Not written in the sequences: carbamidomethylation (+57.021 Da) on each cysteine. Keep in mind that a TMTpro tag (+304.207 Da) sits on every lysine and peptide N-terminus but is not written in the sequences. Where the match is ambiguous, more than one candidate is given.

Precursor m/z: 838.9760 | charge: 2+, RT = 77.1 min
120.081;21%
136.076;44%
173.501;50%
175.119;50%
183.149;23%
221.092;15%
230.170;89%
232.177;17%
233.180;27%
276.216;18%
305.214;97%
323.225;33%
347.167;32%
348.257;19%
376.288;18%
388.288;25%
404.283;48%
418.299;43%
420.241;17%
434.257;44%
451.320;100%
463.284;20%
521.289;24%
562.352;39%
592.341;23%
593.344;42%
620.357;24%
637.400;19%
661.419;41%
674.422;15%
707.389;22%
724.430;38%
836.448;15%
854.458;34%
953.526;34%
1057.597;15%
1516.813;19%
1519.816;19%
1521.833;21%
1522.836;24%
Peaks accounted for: y1+ 451.320; intact tag 305.214; b1+ 434.257; y3+ 724.430; b6+ 953.526; b5+ 854.458; b3+ 620.357; b2+ 521.289; b4+ 707.389; immonium F 120.081; y2+ 637.400; b5-H2O+ 836.448; y6+ 1057.597
ID: ESVSFVSWK, 99%
Mods: only the fixed ones | Formula: C66[13C]14H123N13[15N]4O21 | Calculated mass: 1675.9431 Da | Error: -3.3 ppm | Share of listed intensity explained: 37% | Backbone bonds with an ion: 8 of 8 | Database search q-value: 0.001 | Observed mass: 1675.937 Da

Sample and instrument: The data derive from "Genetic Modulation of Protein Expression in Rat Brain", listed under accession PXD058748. The sample was obtained from Rattus norvegicus. The sample: material: whole brain. The peptides result from digestion with trypsin. Data were collected with HCD fragmentation on Orbitrap Fusion.